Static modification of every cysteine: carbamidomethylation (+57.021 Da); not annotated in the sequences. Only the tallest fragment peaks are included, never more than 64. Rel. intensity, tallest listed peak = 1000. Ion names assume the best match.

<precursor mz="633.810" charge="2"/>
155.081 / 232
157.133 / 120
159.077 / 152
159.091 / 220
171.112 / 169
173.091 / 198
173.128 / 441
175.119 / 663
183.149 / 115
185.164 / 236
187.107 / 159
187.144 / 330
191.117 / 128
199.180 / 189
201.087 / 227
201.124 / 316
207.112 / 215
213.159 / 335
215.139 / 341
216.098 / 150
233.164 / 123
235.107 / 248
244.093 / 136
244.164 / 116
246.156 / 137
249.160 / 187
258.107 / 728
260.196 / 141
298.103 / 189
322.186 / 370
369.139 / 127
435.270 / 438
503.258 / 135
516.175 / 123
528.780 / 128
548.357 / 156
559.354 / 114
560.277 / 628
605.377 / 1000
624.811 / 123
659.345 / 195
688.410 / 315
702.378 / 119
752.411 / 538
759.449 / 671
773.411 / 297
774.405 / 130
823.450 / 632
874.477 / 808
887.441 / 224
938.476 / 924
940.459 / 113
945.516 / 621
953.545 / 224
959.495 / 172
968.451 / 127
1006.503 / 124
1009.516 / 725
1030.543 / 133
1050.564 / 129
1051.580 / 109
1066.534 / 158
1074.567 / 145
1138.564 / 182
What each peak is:
175.119,y1 +R
322.186,y2 +F
435.270,y3 +L
548.357,y4 +L
605.377,y5 +G
752.411,y6 +M[+15.9949]
823.450,y7 +A
938.476,y8 +D
1009.516,y9 +A
1138.564,y10 +E
258.107,b3 +GAE
688.410,y6-CH4SO
759.449,y7-CH4SO
874.477,y8-CH4SO
945.516,y9-CH4SO
624.811,precursor-H2O++
Likeliest peptide: GAEADAM[+15.9949]GLLFR (confident)
Formula: C54H87N15O18S
Calculated monoisotopic mass: 1265.6074 Da
Observed mass: 1265.605 Da

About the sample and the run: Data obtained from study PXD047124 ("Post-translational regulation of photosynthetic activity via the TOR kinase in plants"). Taxonomy: Nicotiana benthamiana. Experimental condition: material: leaf; treatment: biotin labelling; time: 30 min; extract: streptavidin enrichment of biotinylated proteins. The digest was prepared with trypsin. MS instrument: Q Exactive | fragmentation: HCD.